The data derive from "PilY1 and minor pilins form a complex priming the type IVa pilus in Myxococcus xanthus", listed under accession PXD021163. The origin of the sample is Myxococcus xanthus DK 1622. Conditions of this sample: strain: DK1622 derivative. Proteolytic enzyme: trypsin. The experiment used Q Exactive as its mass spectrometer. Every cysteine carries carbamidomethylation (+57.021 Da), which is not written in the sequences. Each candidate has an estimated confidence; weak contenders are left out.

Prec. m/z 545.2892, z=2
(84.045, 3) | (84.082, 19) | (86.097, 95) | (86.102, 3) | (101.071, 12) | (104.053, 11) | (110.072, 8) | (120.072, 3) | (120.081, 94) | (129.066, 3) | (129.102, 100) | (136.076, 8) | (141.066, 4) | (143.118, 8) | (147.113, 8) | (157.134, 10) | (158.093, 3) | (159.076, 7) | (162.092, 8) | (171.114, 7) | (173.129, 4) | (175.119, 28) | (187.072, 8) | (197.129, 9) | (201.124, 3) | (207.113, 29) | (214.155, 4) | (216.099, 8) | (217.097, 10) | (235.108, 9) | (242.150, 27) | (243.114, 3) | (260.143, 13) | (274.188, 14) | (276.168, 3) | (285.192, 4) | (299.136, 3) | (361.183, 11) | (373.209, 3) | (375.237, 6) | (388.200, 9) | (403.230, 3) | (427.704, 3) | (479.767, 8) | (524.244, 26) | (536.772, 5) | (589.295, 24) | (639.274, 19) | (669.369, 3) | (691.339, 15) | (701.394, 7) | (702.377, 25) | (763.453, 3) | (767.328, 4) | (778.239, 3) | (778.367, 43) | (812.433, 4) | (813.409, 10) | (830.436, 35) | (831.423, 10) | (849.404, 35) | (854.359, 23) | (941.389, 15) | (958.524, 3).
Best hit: MKQLGEEVR
P(correct): 0.99
Also possible: none
Modifications: none
Precursor mass error: -0.9 ppm
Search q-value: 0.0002
Organism: Myxococcus xanthus
Peak annotations:
84.05  imm. E-H2O
84.08  imm. K-NH3
86.10  imm. L/I
101.07  imm. Q
104.05  imm. M
158.09  y1-NH3
175.12  y1
243.11  b2-NH3
260.14  b2
274.19  y2
388.20  b3
403.23  y3
479.77  y8 2+
536.77  p-NH3 2+
589.30  y5
702.38  y6
812.43  y7-H2O
813.41  y7-NH3
830.44  y7
958.52  y8
Probably mixed in: AGLASSNDVTR (2+, m/z 545.78): b2 129.07, b3 242.15, y2 276.17, y3 375.24, y6 691.34, y7 778.37, y8 849.40